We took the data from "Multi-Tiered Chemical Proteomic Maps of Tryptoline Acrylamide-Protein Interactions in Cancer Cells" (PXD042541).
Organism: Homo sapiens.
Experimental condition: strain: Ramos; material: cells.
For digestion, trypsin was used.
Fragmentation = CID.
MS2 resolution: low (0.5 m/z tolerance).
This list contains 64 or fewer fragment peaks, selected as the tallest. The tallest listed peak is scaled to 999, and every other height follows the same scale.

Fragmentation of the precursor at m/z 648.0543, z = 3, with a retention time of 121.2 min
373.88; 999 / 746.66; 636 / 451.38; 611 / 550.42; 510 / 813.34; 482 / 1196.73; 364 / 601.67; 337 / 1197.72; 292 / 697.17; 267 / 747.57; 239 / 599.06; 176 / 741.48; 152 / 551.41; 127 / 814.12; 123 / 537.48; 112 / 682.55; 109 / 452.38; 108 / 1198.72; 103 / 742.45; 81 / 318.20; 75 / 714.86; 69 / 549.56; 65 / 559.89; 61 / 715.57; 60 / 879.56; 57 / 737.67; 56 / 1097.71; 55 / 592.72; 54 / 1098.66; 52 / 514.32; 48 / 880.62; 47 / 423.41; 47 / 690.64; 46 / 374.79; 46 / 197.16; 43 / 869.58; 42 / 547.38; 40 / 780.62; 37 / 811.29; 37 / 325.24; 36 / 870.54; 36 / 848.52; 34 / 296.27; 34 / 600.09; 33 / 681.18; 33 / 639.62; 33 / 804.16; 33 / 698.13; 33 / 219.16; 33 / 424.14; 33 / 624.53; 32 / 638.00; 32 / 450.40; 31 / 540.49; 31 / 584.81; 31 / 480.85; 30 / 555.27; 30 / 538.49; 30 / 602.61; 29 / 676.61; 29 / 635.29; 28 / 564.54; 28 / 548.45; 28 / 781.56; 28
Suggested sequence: SMVPVQVQLDVPVVK(+304.21), confident, 99%
Error: +6.0 ppm; Explained intensity: 73%; Cleavages seen: 10 of 14; From protein: Regulator of chromosome condensation (RCC1, P18754); Location: 162-176; Protein's organism: Homo sapiens; Neutral mass: 1941.141 Da; Order taken from the database: S1-M2, P4-V5, Q6-V7, P12-V13
Explained peaks: 373.88 = y4++, 746.66 = y4 or b14++, 451.38 = y1, 550.42 = y2, 813.34 = y12++, 1196.73 = b11, 601.67 = y8++, 1197.72 = b11 isotope, 697.17 = b13++, 599.06 = b11++, 741.48 = b7, 551.41 = y2 isotope, 537.48 = y7++, 452.38 = y1 isotope, 742.45 = b7 isotope, 318.20 = b3, 1097.71 = b10, 514.32 = b5, 423.41 = y5++, 869.58 = b8, 219.16 = b2, 480.85 = y6++